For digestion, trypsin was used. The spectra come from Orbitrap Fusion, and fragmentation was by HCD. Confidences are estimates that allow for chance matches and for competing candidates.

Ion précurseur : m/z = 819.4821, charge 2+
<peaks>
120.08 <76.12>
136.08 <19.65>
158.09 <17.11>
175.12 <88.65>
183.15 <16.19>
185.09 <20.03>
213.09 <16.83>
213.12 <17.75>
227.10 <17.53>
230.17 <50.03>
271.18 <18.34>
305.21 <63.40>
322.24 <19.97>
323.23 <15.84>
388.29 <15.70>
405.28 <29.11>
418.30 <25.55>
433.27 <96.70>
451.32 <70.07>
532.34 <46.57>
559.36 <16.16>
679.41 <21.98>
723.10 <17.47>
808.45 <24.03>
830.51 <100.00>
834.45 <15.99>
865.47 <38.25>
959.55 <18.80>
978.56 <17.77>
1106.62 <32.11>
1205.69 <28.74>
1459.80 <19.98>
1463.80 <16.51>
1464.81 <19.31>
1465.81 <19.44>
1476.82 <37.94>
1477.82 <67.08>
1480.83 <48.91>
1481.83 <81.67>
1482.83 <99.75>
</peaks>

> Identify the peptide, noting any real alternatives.
#1 [TMTpro]-QVFEGLTTGLLR 99%

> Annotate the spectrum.
immonium F 120.08, y1-NH3 158.09, y1 175.12, y2-NH3 271.18, intact tag 305.21, a1 405.28, b1 433.27, b2 532.34, y5 559.36, b3 679.41, b4 808.45, y8 830.51, b5 865.47, y9 959.55, b6 978.56, y10 1106.62, y11 1205.69